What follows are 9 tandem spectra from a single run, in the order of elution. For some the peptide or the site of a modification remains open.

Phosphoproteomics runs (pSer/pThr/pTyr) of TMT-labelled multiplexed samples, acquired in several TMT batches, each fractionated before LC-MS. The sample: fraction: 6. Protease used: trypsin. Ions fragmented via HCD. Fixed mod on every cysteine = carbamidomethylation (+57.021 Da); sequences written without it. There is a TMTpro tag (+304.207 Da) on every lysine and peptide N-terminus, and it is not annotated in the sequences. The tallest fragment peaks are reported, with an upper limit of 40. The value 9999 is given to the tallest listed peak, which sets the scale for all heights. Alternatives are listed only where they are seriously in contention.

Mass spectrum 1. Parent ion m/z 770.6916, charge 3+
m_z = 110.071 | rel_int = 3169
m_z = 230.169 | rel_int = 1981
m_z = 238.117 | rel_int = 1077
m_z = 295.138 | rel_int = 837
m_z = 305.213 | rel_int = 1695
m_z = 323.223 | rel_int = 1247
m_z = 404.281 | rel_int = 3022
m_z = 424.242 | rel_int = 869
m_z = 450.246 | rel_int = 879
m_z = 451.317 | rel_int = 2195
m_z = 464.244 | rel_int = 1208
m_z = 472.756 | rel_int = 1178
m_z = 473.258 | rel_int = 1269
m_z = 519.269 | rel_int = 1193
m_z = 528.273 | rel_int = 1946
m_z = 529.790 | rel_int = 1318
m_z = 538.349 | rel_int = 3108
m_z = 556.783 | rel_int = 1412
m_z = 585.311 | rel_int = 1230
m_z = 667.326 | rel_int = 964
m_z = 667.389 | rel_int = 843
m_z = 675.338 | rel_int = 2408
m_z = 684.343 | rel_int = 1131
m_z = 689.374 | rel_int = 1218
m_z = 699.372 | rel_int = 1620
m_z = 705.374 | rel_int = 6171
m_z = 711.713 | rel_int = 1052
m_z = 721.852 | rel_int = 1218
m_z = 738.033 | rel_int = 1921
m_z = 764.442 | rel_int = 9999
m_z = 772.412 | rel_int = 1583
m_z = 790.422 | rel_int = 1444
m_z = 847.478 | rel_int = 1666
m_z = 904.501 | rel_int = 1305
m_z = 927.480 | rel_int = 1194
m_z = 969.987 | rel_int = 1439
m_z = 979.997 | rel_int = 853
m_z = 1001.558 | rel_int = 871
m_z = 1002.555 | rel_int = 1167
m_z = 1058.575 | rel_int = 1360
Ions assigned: y4 764.44; Imm-H 110.07; y2 538.35; b1 404.28; y1 451.32; b7-H3PO4(2+) 528.27; cleaved tag 305.21; y5-H3PO4 847.48; b5-H3PO4 790.42; b8-H3PO4(2+) 556.78; y8-H3PO4 1058.58; y8-H3PO4(2+) 529.79; y6-H3PO4 904.50; b4-H3PO4 689.37; b6-H3PO4(2+) 464.24; b6-H3PO4 927.48; y7-H3PO4+i 1002.56; y7-H3PO4 1001.56; y5-H3PO4(2+) 424.24; y3 667.39
Putative peptide: VSS[+79.9663]ETHQGPGT[+79.9663]PESK with an M+1 precursor
Confidence in the match: 50%
Other candidates: VS[+79.9663]SETHQGPGT[+79.9663]PESK with an M+1 precursor - 35%; VSSET[+79.9663]HQGPGT[+79.9663]PESK with an M+1 precursor - 15%
The peaks do not settle the modification site.
Measured neutral mass: 2309.053 Da (M+1 peak)

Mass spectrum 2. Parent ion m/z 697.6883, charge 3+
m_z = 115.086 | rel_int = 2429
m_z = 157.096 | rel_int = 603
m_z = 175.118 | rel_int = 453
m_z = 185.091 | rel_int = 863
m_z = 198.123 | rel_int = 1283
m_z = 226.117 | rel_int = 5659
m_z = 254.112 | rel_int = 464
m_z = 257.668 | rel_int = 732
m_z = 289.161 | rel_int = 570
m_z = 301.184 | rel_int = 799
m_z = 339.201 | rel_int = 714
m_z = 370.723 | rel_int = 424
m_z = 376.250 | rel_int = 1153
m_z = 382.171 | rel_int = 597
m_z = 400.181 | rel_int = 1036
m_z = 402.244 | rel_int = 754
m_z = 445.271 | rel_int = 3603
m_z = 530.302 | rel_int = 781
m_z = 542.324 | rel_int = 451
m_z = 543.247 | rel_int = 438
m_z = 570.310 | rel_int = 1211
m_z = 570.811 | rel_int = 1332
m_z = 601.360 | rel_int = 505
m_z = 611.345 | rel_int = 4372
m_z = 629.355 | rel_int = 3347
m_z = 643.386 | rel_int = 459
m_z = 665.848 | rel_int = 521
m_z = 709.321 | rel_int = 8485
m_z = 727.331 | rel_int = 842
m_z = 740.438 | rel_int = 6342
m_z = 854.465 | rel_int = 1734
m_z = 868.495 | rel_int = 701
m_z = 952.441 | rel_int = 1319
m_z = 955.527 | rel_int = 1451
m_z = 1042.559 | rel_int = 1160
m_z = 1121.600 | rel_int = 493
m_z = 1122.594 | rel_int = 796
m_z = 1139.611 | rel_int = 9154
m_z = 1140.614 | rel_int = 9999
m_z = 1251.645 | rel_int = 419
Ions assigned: y10+i 1140.61; y10 1139.61; b4-H2O 709.32; y6 740.44; int(PQ) 226.12; b2-H3PO4 445.27; b4-H3PO4 629.36; b6-H3PO4 854.47; y8 955.53; y10(2+)+i 570.81; b6 952.44; int(PQ-CO) 198.12; y10(2+) 570.31; y9 1042.56; b1 376.25; int(QPSS) 400.18; int(PS) 185.09; b4 727.33; y10-NH3 1122.59; y4 530.30; y3 402.24; int(QPL) 339.20; y7 868.50; int(PS-CO) 157.10; y2 289.16; y10-H2O 1121.60; y5 643.39; y1 175.12; b3-H3PO4 542.32; b2 543.25; y6(2+) 370.72
Putative peptide: AS[+79.9663]PSPQPSSQPLQINR
Confidence in the match: 99%
Molecular formula: C80[13C]7H145N24[15N]2O31P
Theoretical neutral mass: 2090.0482 Da
Bonds covered: 13 of 15
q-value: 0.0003
Measured neutral mass: 2090.043 Da

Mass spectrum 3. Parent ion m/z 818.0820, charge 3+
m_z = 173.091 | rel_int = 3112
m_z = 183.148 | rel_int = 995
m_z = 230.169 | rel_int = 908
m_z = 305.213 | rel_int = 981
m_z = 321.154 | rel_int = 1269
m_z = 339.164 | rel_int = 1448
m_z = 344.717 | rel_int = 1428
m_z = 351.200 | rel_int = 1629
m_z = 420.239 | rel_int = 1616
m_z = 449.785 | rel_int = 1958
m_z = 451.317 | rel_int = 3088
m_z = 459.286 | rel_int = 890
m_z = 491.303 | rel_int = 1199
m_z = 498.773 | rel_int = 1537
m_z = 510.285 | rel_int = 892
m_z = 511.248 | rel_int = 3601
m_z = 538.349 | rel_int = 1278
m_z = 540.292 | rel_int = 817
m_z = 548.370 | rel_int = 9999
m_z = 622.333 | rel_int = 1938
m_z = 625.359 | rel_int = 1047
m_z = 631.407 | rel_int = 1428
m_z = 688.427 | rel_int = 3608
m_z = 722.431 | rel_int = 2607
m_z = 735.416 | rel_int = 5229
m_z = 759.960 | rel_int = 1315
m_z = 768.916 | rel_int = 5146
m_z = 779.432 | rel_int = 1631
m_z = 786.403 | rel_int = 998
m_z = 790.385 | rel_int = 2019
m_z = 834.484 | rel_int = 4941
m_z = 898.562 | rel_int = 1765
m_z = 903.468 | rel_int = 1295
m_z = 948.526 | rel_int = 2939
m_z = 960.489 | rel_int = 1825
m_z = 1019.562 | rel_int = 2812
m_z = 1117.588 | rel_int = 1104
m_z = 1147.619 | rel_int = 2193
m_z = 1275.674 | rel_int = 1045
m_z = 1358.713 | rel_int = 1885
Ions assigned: y2 548.37; b4 735.42; b5 834.48; y4-H3PO4 688.43; y1 451.32; b6 948.53; b7 1019.56; b8 1147.62; y6-H3PO4(2+) 449.79; b3 622.33; b10-H3PO4 1358.71; y6-H3PO4 898.56; y6(2+) 498.77; y4-H3PO4(2+) 344.72; y3-H3PO4 631.41; b9 1275.67; y4 786.40; cleaved tag 305.21; y7-H3PO4(2+) 540.29
Putative peptide: SETLVNAQQT[+79.9663]PLGT[+79.9663]PK
Confidence in the match: 99%
Molecular formula: C88[13C]14H174N22[15N]4O38P2
Theoretical neutral mass: 2451.2309 Da
Bonds covered: 11 of 15
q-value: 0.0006
Measured neutral mass: 2451.224 Da

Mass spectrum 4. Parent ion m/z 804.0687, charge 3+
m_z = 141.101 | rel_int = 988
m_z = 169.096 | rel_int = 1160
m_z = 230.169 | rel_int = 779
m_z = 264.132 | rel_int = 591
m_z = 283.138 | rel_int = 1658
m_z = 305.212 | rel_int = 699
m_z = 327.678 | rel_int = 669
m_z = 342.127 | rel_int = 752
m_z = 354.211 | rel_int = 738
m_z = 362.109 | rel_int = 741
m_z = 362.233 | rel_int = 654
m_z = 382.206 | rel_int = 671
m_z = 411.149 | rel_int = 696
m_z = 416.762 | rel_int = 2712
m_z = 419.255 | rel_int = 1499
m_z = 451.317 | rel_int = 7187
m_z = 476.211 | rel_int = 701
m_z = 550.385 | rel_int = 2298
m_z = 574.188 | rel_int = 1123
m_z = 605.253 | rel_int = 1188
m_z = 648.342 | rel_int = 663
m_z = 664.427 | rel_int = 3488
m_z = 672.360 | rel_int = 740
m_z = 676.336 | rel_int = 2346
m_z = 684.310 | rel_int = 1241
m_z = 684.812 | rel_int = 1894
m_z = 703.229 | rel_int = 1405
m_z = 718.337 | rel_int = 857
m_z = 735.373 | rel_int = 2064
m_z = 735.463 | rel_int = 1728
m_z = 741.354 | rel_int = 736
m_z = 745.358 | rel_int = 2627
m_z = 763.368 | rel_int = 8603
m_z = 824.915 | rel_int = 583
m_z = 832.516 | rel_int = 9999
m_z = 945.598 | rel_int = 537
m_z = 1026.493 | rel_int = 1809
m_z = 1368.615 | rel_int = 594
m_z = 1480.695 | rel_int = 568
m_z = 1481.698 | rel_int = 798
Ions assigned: y5 832.52; b5 763.37; y1 451.32; y3 664.43; y5(2+) 416.76; b5-H2O 745.36; b4 676.34; y2 550.39; a5 735.37; b8-H3PO4 1026.49; y4 735.46; int(PAN) 283.14; b2 419.26; int(PPS[+79.9663]PDE) 703.23; int(PA) 169.10; int(PPS[+79.9663]PD) 574.19; int(PA-CO) 141.10; b12-H3PO4+i 1481.70; int(PDE) 342.13; int(PPS[+79.9663]) 362.11; cleaved tag 305.21; int(PANV) 382.21; a4 648.34; b1 362.23; b12-H3PO4 1480.70; y6 945.60
Putative peptide: GGPCSPPS[+79.9663]PDELPANVK
Confidence in the match: 90%
Molecular formula: C89[13C]14H167N22[15N]4O35PS
Theoretical neutral mass: 2409.1897 Da
Bonds covered: 10 of 16
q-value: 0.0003
Measured neutral mass: 2409.184 Da

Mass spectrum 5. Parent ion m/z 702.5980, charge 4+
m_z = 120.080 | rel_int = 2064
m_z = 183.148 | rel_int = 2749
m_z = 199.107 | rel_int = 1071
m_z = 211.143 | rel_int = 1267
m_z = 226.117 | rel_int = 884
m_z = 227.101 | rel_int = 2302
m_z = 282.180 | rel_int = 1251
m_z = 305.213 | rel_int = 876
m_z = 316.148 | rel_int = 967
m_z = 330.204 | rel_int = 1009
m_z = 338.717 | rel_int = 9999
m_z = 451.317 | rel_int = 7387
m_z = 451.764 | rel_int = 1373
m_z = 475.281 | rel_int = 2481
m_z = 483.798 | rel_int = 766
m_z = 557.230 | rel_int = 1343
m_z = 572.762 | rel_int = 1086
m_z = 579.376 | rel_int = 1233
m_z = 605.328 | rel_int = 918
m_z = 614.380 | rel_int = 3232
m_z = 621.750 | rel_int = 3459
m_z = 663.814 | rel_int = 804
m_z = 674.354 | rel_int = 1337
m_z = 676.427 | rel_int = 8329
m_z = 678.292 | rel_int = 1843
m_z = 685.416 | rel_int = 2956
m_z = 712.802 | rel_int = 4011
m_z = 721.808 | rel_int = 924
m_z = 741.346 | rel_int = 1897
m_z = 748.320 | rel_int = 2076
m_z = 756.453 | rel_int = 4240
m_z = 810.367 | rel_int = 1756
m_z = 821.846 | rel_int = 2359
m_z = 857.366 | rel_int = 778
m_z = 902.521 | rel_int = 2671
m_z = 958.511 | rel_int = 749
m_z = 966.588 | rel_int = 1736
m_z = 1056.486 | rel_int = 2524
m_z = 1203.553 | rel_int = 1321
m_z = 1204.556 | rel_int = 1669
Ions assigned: y1 451.32; y4 756.45; b9-H2O(2+) 712.80; b7(2+) 621.75; y2 614.38; y3 685.42; int(PI-CO) 183.15; y6-NH3(2+) 475.28; b11(2+) 821.85; int(PE) 227.10; b10-H2O(2+) 748.32; b8(2+) 678.29; y6 966.59; b6(2+) 557.23; b3-H3PO4 674.35; int(PI) 211.14; int(PIA) 282.18; b7-H3PO4(2+) 572.76; int(PE-CO) 199.11; b9(2+) 721.81; b2 605.33; int(QP) 226.12; cleaved tag 305.21; b12(2+) 857.37; y6(2+) 483.80
Putative peptide: HYS[+79.9663]PEDELSAEAQPIAAYK
Confidence in the match: 95%
Molecular formula: C110[13C]14H190N25[15N]4O42P
Theoretical neutral mass: 2806.3712 Da
Bonds covered: 12 of 18
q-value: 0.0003
Measured neutral mass: 2806.363 Da

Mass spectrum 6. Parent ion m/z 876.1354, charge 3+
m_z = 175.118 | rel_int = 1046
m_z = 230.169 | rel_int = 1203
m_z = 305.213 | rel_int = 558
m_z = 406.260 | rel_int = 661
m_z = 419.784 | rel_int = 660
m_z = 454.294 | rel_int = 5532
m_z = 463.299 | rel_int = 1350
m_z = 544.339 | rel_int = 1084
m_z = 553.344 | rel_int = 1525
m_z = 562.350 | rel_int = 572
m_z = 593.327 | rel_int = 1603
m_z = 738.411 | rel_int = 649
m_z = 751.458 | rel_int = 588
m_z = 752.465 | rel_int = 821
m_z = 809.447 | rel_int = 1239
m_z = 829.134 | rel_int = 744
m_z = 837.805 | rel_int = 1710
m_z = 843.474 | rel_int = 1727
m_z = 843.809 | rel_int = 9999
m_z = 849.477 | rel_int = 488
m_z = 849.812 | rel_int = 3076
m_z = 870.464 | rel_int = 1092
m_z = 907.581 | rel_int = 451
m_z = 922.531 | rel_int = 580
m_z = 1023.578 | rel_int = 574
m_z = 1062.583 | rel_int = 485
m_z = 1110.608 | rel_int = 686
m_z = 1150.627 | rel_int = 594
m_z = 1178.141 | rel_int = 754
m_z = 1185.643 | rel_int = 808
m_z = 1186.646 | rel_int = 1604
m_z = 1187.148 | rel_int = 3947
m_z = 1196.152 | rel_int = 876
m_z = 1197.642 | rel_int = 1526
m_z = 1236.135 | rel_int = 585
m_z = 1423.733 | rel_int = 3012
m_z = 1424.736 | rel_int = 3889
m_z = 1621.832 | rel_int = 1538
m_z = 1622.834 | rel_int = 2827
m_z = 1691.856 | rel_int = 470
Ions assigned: b3-H3PO4(2+) 454.29; y13+i 1424.74; y13 1423.73; y15+i 1622.83; p-H3PO4(3+) 843.47; b5-H2O(2+) 593.33; y15 1621.83; y11 1197.64; b5-H3PO4(2+) 553.34; y7 809.45; p-NH3(3+) 870.46; y1 175.12; b5-H2O 1185.64; y10 1110.61; b1 406.26; b2(2+) 419.78; y6 738.41; y8 922.53; y9 1023.58; cleaved tag 305.21; b3-H3PO4 907.58
Putative peptide: TKS[+79.9663]PTPESSTIASYVTLR
Confidence in the match: 98%
Molecular formula: C100[13C]14H191N24[15N]4O39P
Theoretical neutral mass: 2625.3912 Da
Bonds covered: 11 of 17
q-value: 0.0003
Measured neutral mass: 2625.384 Da

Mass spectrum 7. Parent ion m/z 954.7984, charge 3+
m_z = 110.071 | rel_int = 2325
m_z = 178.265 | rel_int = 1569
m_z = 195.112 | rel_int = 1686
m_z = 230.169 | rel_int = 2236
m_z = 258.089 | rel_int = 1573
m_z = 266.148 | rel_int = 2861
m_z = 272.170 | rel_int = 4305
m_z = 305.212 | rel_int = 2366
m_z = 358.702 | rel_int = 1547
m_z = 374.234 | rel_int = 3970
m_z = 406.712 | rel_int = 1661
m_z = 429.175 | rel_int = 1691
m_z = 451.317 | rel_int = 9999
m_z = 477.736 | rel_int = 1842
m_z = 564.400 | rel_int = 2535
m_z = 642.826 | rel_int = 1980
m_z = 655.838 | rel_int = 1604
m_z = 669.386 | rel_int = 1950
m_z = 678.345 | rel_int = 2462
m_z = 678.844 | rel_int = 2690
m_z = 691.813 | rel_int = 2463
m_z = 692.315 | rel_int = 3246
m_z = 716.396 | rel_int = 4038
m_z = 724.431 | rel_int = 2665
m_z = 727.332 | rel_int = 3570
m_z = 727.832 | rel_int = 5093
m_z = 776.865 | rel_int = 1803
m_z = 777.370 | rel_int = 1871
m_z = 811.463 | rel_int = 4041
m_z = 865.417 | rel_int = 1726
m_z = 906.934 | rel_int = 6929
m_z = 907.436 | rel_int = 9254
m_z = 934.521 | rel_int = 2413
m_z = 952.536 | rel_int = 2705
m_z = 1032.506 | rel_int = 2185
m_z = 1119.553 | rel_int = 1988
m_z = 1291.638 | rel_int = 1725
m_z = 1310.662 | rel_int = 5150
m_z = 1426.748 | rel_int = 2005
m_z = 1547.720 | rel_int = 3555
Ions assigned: y17(2+)+i 907.44; y17(2+) 906.93; y2 272.17; y14 1547.72; b7-H3PO4 952.54; cleaved tag 305.21; b7-H2O 1032.51; b4-H3PO4 669.39
Putative peptide: S[+79.9663]PPTPSVPPAPCTASATCSLLNPR
Confidence in the match: 50%
Other candidates: SPPT[+79.9663]PSVPPAPCTASATCSLLNPR - 5%
The peaks do not settle the modification site.
Measured neutral mass: 2861.373 Da

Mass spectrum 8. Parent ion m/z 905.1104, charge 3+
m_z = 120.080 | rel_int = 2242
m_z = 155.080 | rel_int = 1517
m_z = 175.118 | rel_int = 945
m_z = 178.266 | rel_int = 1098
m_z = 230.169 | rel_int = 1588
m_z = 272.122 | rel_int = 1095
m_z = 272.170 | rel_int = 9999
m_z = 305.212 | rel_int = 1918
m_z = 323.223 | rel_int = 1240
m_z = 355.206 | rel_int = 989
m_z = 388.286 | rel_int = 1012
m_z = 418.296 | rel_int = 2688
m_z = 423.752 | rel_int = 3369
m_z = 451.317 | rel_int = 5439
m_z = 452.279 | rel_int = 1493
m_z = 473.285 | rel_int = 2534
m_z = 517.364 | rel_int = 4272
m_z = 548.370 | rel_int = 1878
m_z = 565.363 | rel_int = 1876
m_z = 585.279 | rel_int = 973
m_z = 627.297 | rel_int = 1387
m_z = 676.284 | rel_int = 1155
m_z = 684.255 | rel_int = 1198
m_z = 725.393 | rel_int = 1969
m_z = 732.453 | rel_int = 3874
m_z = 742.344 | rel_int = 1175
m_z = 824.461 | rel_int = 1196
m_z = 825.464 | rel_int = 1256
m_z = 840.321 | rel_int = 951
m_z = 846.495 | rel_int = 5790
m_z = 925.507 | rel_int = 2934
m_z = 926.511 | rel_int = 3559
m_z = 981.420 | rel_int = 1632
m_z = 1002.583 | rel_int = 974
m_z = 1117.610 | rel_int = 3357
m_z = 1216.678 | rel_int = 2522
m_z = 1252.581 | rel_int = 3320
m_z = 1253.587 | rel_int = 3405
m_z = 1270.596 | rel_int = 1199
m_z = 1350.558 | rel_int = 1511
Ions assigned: y2 272.17; b5 846.50; b2 517.36; b4 732.45; y12-H3PO4+i 1253.59; b8 1117.61; y12-H3PO4 1252.58; b1 418.30; b9 1216.68; Imm-F 120.08; cleaved tag 305.21; int(PG) 155.08; y12 1350.56; y7-H3PO4 742.34; int(VGD) 272.12; y3-H3PO4 355.21; b7 1002.58; y7 840.32; y1 175.12
Putative peptide: IVSQNVGDVFPGIQDSGQDT[+79.9663]PR
Confidence in the match: 95%
Molecular formula: C107[13C]7H183N30[15N]2O42P
Theoretical neutral mass: 2712.3081 Da
Bonds covered: 11 of 21
Measured neutral mass: 2712.309 Da

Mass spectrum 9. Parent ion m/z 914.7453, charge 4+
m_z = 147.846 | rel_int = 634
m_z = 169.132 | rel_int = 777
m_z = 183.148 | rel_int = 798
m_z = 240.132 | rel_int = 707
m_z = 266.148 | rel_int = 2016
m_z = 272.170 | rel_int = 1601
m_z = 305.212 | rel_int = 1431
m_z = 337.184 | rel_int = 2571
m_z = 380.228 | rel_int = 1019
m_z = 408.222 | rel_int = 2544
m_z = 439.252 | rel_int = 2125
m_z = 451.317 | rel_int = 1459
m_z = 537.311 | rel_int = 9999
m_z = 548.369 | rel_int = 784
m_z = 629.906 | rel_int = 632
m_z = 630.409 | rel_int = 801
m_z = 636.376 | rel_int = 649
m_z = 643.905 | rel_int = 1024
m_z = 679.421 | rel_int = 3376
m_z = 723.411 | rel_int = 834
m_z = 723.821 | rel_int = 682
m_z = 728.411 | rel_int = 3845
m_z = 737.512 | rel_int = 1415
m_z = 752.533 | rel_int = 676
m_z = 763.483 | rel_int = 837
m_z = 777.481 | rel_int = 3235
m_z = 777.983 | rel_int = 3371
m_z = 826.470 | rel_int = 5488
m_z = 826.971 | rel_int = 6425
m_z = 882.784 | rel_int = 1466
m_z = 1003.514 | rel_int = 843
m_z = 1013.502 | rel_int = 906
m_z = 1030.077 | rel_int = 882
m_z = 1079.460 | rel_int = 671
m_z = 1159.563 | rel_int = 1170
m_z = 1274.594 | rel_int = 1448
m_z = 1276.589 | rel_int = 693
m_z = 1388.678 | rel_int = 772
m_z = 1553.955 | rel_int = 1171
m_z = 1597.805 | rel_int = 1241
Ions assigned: y5 537.31; b11(2+)+i 826.97; b11(2+) 826.47; b9(2+) 728.41; b9-H3PO4(2+) 679.42; b11-H3PO4(2+)+i 777.98; b11-H3PO4(2+) 777.48; int(PPAA) 337.18; int(PPAAA) 408.22; int(PLLD) 439.25; int(PPA) 266.15; y2 272.17; y12 1274.59; cleaved tag 305.21; b1 737.51; y15 1597.81; b11-H3PO4 1553.96; y11 1159.56; b8-H3PO4(2+) 643.91; b16(2+) 1030.08; y7 723.41; int(PAA) 240.13; y6 636.38
Putative peptide: KPAAGLS[+79.9663]AAPVPPAAAPLLDFSSDSVPPAPR
Confidence in the match: 80%
Measured neutral mass: 3654.952 Da